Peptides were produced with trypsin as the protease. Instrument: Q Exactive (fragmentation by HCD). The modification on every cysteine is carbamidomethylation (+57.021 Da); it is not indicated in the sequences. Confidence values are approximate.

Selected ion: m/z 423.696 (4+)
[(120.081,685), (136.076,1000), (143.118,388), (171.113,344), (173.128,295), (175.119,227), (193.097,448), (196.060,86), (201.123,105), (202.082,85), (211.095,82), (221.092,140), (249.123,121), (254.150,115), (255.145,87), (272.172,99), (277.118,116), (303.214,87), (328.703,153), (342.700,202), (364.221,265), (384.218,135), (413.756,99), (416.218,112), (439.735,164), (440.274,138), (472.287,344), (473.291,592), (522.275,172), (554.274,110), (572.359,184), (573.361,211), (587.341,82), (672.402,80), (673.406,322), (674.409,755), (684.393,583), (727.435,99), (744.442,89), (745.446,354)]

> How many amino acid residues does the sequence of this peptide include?
Residue count: 13.

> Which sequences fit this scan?
GYNSYFEM[Oxidation]PFHKR
Match probability: 99%

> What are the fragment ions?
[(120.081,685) [F immonium], (136.076,1000) [Y immonium], (143.118,388) [unknown], (171.113,344) [unknown], (173.128,295) [unknown], (175.119,227) [y1], (193.097,448) [a2], (196.060,86) [unknown], (201.123,105) [unknown], (202.082,85) [unknown], (211.095,82) [unknown], (221.092,140) [b2], (249.123,121) [unknown], (254.150,115) [unknown], (255.145,87) [unknown], (272.172,99) [unknown], (277.118,116) [unknown], (303.214,87) [y2], (328.703,153) [unknown], (342.700,202) [y5++], (364.221,265) [unknown], (384.218,135) [y6-CH4SO++], (413.756,99) [unknown], (416.218,112) [y6++], (439.735,164) [unknown], (440.274,138) [y3], (472.287,344) [unknown], (473.291,592) [unknown], (522.275,172) [y8-CH4SO++], (554.274,110) [y8++], (572.359,184) [unknown], (573.361,211) [unknown], (587.341,82) [y4], (672.402,80) [unknown], (673.406,322) [unknown], (674.409,755) [unknown], (684.393,583) [y5], (727.435,99) [unknown], (744.442,89) [unknown], (745.446,354) [unknown]]

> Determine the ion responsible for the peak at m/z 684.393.
The peak at m/z 684.393 is y5: the last 5 residues (PFHKR), charge 1+.

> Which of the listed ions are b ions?
b2.